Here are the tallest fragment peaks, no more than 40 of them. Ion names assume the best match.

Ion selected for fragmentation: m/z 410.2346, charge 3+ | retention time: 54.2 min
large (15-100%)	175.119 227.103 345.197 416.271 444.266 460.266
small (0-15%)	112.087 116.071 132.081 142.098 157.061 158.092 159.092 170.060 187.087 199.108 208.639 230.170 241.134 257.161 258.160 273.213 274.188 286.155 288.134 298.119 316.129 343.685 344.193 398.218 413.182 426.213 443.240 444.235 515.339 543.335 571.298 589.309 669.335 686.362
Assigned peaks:
112.09,imm R-NH3
158.09,y1-NH3
159.09,imm W
175.12,y1
199.11,internal-PE-CO
227.10,internal-PE
230.17,intact tag
257.16,y2-NH3
274.19,y2
286.16,y4-H2O(2+)
288.13,internal-EW-CO
298.12,internal-EW-H2O
316.13,internal-EW
343.69,y5(2+)
345.20,b1
413.18,internal-PEW
416.27,a2
443.24,y3-NH3
444.27,b2
460.27,y3
515.34,a3
543.34,b3
571.30,y4-H2O
589.31,y4
669.34,y5-NH3
686.36,y5
Sequence: (tmt)-DVVPEWVR
Estimated probability: 99%
Modified residues: a TMT 6/10/11-plex tag on the N-terminus | Monoisotopic mass: 1227.6815 Da | Error: +0.4 ppm | Intensity explained: 89% | Cleavages seen: 7 of 7

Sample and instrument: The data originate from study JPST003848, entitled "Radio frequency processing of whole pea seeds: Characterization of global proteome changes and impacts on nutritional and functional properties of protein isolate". Organism: Lathyrus oleraceus subsp. oleraceus. Experimental condition: material: seed protein isolate. Proteins were digested with trypsin. Run on Q Exactive, fragmented with HCD.